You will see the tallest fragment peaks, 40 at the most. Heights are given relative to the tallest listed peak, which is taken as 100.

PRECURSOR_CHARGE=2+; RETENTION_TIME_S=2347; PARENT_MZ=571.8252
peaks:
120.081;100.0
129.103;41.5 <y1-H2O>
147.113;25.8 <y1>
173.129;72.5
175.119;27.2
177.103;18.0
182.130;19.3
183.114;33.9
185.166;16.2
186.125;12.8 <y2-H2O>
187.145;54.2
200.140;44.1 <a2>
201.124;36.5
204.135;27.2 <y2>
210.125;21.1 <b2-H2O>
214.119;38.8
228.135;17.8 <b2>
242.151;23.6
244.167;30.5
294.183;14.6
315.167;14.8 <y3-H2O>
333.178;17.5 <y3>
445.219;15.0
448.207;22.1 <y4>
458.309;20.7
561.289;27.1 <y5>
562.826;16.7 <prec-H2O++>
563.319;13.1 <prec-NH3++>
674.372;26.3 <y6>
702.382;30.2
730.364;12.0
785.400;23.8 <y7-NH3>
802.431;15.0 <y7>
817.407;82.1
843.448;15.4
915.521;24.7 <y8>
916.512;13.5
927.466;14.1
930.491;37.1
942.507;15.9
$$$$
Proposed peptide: QVIQILDEGK
Confidence in the match: 0.99
Elemental formula: C50H87N13O17 | Calculated mass: 1141.6343 Da | Cleavages seen: 8 of 9 | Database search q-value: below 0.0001 | Order not fixed by the main ion series: Q1-V2

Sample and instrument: Proteolytic enzyme: trypsin. Acquired with HCD fragmentation.